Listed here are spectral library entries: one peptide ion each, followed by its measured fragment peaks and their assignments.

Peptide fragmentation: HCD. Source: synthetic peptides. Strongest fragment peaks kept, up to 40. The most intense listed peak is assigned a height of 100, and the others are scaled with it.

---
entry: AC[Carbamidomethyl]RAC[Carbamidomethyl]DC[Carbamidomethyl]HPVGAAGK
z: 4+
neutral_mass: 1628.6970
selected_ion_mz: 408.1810
x: [110.071, 129.102, 130.086, 147.113, 169.133, 194.591, 204.134, 238.623, 275.170, 298.096, 300.179, 386.651, 388.176, 400.498, 403.230, 448.723, 466.668, 466.882, 467.229, 467.550, 480.665, 502.186, 502.298, 506.236, 514.554, 516.183, 520.227, 564.725, 586.251, 599.350, 607.236, 642.754, 663.232, 664.244, 678.273, 706.784, 734.266, 823.262, 894.297, 960.324]
I: [27, 19, 9, 9, 12, 7, 13, 6, 10, 8, 37, 5, 6, 6, 37, 22, 21, 23, 11, 8, 13, 21, 14, 10, 9, 12, 100, 8, 5, 53, 6, 21, 23, 7, 17, 7, 6, 12, 10, 8]
annotation: ["imm H", "y1-H2O", "y1-NH3", "y1", null, "b3++", "y2", null, "y3", "internal C[Carbamidomethyl]H", "y7++", null, "b3", null, "y5", "y9++", null, "y13+++", null, null, null, null, "y6", "y10++", null, "b8++", "y14+++", null, "y11++", "y7", null, "b11++", null, null, "b12++", null, "b6", null, "b7", null]
Assignment confidence: confident, 99%